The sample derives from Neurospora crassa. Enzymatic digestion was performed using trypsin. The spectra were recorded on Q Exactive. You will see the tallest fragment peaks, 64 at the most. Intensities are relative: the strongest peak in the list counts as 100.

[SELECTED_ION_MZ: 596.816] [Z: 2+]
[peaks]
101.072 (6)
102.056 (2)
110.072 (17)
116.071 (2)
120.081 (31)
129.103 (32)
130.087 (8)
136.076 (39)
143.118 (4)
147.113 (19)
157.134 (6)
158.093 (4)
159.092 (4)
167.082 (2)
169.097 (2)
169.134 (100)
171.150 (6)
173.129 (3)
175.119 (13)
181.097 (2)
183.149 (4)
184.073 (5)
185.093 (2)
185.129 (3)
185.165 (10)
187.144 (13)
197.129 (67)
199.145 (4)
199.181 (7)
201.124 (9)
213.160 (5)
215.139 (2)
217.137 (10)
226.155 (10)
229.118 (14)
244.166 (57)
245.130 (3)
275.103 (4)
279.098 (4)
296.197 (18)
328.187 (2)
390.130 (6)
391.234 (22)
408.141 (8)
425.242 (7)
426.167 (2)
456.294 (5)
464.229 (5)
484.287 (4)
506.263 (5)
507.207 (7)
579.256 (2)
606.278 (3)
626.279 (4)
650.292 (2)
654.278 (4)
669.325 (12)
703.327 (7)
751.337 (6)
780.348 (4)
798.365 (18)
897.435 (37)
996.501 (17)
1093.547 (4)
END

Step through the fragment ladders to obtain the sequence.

For precursor m/z 596.816 and charge 2+: neutral mass 1191.617 Da.

The y-ion series, read from the C-terminus, with a start of 19.018 (water plus a proton):
y1 147.113: +128.095 = K
y2 244.166: +97.053 = P
y3 391.234: +147.068 = F
y4 506.263: +115.029 = D
y5 669.325: +163.062 = Y
y6 798.365: +129.040 = E
y7 897.435: +99.070 = V
y8 996.501: +99.066 = V
y9 1093.547: +97.046 = P
Gap from the last y ion to MH+: 99.08 = V

b-ion series, N-terminus onward, starting at 1.007 (a proton):
b2 197.129: +196.122 = possibly P + V (order not shown)
b3 296.197: +99.068 = V

The peptide in the match is VPVVEYDFPK, at 1191.618 Da by calculation.

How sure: 99%
Peak labels: imm(E) (102.056), imm(F) (120.081), y1-H2O (129.103), y1-NH3 (130.087), imm(Y) (136.076), y1 (147.113), a2 (169.134), internal VV-CO (171.150), b2 (197.129), internal VV (199.145), internal VE-CO (201.124), y2-H2O (226.155), internal VE (229.118), y2 (244.166), internal FP (245.130), internal YD (279.098), b3 (296.197), internal VVE (328.187), internal EYD-H2O (390.130), y3 (391.234), internal EYD (408.141), internal PVVE (425.242), internal YDF (426.167), y4 (506.263), internal VEYD (507.207), y5 (669.325), internal PVVEYD (703.327), y6 (798.365), y7 (897.435), y8 (996.501), y9 (1093.547)